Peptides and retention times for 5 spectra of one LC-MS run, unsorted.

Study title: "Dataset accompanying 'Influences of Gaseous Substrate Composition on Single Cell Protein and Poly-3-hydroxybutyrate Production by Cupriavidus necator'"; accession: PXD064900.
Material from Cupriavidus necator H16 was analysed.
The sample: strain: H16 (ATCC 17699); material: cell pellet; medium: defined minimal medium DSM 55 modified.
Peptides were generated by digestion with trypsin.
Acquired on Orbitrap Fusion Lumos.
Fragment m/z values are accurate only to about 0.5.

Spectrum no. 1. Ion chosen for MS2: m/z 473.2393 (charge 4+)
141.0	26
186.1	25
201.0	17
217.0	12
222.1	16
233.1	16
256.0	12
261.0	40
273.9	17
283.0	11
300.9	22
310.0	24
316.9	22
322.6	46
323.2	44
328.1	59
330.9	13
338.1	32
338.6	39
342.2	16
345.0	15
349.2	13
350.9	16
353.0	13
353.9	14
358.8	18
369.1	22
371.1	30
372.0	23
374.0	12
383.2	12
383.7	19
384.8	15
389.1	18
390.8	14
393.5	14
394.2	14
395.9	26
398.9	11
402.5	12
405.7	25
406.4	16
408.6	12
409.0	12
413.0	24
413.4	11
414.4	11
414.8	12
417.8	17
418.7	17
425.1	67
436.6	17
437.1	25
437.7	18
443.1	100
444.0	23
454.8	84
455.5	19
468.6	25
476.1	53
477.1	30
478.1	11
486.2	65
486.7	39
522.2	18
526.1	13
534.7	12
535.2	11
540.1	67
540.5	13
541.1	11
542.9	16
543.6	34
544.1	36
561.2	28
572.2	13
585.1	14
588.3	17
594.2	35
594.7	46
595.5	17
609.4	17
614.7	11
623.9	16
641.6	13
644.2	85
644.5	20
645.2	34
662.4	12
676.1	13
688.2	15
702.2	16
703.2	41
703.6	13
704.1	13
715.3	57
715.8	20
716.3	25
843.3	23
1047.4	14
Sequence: AGKADPYTDGAKAPASQGGK (high)
Ion assignments:
| m/z | ion |
|---|---|
| 261.0 | y3 |
| 389.1 | y4 |
| 476.1 | y5 |
| 644.2 | y7 |
| 322.6 | y7++ |
| 715.3 | y8 |
| 843.3 | y9 |
| 486.2 | y11++ |
| 543.6 | y12++ |
| 594.7 | y13++ |
| 328.1 | b4 |
| 443.1 | b5 |
| 222.1 | b5++ |
| 540.1 | b6 |
| 703.2 | b7 |
| 1047.4 | b11 |
| 588.3 | b12++ |
| 623.9 | b13++ |
| 371.1 | y4-H2O |
| 425.1 | b5-H2O |
| 522.2 | b6-H2O |
| 444.0 | b5 13C |
Recorded at 29.8 min

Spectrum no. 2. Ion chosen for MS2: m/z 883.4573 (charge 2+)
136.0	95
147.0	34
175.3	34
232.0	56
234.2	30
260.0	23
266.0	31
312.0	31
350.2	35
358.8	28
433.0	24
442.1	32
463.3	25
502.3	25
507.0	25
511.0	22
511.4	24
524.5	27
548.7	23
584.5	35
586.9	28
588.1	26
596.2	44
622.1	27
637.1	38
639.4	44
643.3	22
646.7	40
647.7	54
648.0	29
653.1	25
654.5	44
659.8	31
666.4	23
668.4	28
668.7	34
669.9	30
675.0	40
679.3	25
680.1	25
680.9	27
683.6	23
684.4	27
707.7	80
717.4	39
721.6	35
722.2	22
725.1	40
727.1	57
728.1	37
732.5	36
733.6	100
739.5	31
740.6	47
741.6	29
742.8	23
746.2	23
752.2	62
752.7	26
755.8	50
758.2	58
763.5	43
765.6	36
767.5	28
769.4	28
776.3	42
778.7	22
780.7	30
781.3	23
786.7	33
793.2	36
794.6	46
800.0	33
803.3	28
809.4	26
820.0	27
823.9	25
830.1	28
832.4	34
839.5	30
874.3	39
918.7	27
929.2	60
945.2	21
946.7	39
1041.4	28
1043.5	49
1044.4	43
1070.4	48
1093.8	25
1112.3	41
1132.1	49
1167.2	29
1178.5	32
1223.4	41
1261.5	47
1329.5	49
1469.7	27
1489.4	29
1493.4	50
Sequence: GLEHGDLVDIETIAAGR (high)
Ion assignments:
| m/z | ion |
|---|---|
| 232.0 | y2 |
| 717.4 | y7 |
| 945.2 | y9 |
| 1044.4 | y10 |
| 1329.5 | y13 |
| 722.2 | b7 |
| 1178.5 | b11 |
| 803.3 | b8-H2O |
| 874.3 | parent-H2O++ |
Recorded at 109.8 min

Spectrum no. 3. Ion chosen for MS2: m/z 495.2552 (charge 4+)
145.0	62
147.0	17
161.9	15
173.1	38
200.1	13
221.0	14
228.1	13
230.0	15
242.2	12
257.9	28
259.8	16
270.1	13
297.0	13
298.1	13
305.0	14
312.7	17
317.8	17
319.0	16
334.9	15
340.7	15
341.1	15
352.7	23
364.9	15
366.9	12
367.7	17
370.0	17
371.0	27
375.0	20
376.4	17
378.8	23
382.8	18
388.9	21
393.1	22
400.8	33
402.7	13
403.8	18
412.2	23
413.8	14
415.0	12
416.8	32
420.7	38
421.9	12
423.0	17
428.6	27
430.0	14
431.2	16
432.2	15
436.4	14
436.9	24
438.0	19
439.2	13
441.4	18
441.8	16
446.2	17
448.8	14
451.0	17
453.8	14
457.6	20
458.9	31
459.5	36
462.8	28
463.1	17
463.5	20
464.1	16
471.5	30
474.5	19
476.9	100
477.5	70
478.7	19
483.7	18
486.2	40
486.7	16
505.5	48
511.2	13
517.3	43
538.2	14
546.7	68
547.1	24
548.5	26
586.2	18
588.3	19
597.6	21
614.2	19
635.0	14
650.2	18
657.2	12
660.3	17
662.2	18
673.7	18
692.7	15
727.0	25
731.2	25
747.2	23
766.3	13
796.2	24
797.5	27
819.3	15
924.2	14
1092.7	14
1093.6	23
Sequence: TAGAEPSGNTPAQHAAEIKK (high)
Ion assignments:
| m/z | ion |
|---|---|
| 147.0 | y1 |
| 517.3 | y4 |
| 588.3 | y5 |
| 546.7 | y10++ |
| 597.6 | y11++ |
| 173.1 | b2 |
| 230.0 | b3 |
| 430.0 | b5 |
| 614.2 | b7 |
| 660.3 | b14++ |
| 731.2 | b16++ |
| 412.2 | b5-H2O |
| 145.0 | a2 |
| 796.2 | y7 or b17++ |
Recorded at 39.4 min

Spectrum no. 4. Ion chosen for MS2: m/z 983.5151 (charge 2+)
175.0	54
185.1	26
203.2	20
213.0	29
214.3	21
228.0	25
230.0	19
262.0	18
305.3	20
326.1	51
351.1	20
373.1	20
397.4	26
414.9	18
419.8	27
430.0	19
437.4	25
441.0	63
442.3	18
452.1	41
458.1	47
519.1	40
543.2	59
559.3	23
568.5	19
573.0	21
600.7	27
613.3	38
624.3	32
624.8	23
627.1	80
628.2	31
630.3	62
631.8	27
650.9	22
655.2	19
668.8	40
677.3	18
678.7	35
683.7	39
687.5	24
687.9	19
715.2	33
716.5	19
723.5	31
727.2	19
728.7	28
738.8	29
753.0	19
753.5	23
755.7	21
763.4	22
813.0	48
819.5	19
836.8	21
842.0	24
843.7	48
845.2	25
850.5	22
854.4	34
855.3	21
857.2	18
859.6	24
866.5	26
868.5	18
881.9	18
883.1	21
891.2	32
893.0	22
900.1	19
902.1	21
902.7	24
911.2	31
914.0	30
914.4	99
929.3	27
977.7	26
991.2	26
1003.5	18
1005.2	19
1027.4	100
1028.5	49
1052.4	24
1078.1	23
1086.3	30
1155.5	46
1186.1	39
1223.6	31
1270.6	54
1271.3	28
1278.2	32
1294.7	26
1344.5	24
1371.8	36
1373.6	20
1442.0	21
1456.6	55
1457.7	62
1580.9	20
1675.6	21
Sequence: IAPDLDADQIGNIGDALVR (high)
Ion assignments:
| m/z | ion |
|---|---|
| 175.0 | y1 |
| 630.3 | y6 |
| 914.4 | y9 |
| 1027.4 | y10 |
| 1155.5 | y11 |
| 1270.6 | y12 |
| 1456.6 | y14 |
| 728.7 | y14++ |
| 185.1 | b2 |
| 1052.4 | b10 |
| 1223.6 | b12 |
| 458.1 | y4 or y9++ |
| 1028.5 | y10 13C |
| 1457.7 | y14 13C |
Recorded at 130.9 min

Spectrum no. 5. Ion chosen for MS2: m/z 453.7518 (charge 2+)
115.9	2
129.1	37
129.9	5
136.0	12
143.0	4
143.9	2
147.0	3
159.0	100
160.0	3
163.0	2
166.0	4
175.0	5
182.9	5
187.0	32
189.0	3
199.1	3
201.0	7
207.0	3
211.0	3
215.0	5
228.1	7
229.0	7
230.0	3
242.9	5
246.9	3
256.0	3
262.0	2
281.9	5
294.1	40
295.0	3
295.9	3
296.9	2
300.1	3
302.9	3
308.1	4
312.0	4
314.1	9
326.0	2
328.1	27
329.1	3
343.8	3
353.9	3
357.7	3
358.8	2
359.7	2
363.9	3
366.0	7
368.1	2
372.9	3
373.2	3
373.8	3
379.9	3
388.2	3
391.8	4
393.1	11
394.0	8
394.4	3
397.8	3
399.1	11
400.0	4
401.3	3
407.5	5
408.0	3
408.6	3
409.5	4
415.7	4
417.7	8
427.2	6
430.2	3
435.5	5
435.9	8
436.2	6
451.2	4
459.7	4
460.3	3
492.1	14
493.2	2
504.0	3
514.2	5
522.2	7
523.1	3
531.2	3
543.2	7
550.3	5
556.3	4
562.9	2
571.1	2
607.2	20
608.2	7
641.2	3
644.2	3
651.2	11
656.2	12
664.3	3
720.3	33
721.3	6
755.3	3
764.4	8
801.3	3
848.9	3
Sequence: SVLDVVKM[Oxidation] (high)
Ion assignments:
| m/z | ion |
|---|---|
| 166.0 | y1 |
| 294.1 | y2 |
| 393.1 | y3 |
| 492.1 | y4 |
| 607.2 | y5 |
| 720.3 | y6 |
| 187.0 | b2 |
| 300.1 | b3 |
| 514.2 | b5 |
| 159.0 | a2 |
| 493.2 | y4 13C |
| 608.2 | y5 13C |
| 721.3 | y6 13C |
Recorded at 73.7 min